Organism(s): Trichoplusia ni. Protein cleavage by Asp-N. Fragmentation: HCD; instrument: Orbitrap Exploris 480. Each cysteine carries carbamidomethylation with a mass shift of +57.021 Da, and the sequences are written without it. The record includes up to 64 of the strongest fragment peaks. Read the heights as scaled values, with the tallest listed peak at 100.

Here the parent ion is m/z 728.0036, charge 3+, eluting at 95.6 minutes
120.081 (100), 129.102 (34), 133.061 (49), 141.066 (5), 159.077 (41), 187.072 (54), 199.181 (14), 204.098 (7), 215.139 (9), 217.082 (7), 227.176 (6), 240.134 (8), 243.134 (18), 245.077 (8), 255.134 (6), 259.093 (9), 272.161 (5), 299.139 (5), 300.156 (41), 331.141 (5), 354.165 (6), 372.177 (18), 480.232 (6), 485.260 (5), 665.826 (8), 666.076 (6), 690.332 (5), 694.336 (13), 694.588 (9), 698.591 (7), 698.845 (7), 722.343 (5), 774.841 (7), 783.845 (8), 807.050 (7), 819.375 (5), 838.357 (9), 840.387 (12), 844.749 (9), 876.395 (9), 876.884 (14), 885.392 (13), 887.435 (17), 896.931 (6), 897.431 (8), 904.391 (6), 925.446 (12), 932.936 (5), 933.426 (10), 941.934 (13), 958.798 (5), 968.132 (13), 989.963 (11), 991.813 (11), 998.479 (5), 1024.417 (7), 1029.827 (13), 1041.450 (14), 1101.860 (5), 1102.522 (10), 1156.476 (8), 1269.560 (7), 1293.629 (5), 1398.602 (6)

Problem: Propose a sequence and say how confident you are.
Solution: DALLEELELDHRAN(+0.98)GWDAN [high]

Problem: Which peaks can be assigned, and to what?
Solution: 187.072 b2+; 133.061 y1+; 300.156 b3+; 159.077 a2+; 243.134 int. LE; 372.177 int. LEE; 1041.450 y9+; 876.884 y15-NH3++; 199.181 int. LL-CO; 885.392 y15++; 941.934 y16++; 989.963 b17++; 933.426 y16-NH3++; 215.139 int. LE-CO; 259.093 int. EE; 1156.476 y10+; 1024.417 y9-NH3+; 204.098 y2+; 1269.560 y11+; 354.165 int. LEE-H2O; 1398.602 y12+; 480.232 int. DHRA; 227.176 int. LL; 904.391 y8+; 272.161 a3+; 932.936 y16-H2O++; 485.260 int. LLEE; 998.479 y17++